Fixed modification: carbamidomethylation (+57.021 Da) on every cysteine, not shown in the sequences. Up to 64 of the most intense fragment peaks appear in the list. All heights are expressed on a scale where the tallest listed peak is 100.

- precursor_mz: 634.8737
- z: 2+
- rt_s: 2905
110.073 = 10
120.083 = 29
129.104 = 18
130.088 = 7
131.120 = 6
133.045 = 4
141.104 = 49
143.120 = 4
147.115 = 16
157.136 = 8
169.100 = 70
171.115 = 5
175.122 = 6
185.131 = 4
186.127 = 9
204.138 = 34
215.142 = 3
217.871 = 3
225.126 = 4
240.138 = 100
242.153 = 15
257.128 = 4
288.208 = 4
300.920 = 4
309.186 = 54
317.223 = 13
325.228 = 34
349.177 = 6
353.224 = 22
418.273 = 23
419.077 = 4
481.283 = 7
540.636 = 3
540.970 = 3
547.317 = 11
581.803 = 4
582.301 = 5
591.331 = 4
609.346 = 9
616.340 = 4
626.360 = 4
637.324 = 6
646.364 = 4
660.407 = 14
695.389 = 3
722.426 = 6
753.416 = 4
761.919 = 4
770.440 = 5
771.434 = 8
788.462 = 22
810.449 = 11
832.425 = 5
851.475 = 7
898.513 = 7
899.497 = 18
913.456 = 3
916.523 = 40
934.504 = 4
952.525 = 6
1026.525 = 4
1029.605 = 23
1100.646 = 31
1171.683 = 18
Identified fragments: y1 +K at 147.115 | y2 +G at 204.138 | y3 +L at 317.223 | y4 +T at 418.273 | y5 +E at 547.317 | y6 +L at 660.407 | y7 +Q at 788.462 | y8 +Q at 916.523 | y9 +I at 1029.605 | y10 +A at 1100.646 | y11 +A at 1171.683 | b2 +PA at 169.100 | b3 +A at 240.138 | b4 +I at 353.224 | b5 +Q at 481.283 | b6 +Q at 609.346 | b7 +L at 722.426 | b8 +E at 851.475 | b9 +T at 952.525 | y1-H2O at 129.104 | y1-NH3 at 130.088 | y2-H2O at 186.127 | y7-NH3 at 771.434 | y8-H2O at 898.513 | y8-NH3 at 899.497 | b6-H2O at 591.331 | a2 at 141.104 | a4 at 325.228 | precursor-NH3^2+ at 626.360 | int. LG-CO at 143.120 | int. AI-CO at 157.136 | int. LG at 171.115 | int. AI at 185.131 | int. TL at 215.142 | int. IQ at 242.153 | int. QQ at 257.128
Best candidate: PAAIQQLETLGK (near certain, 99%)
Mods: none
Formula: C56H97N15O18
Theoretical neutral mass: 1267.7136 Da
Mass error: +15.2 ppm
Bonds covered: 11 of 11
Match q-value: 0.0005
Source protein: Signal recognition particle protein (ffh, A0A1D2K7G6)
Precursor neutral mass: 1267.733 Da
Order taken from the database: none

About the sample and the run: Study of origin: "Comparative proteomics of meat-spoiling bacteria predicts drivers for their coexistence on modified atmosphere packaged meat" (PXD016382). Experimental condition: material: bacterial cells; medium: meat simulation medium; time: exponential growth phase. The sample was digested using trypsin. Run on Q Exactive HF-X, fragmented with HCD.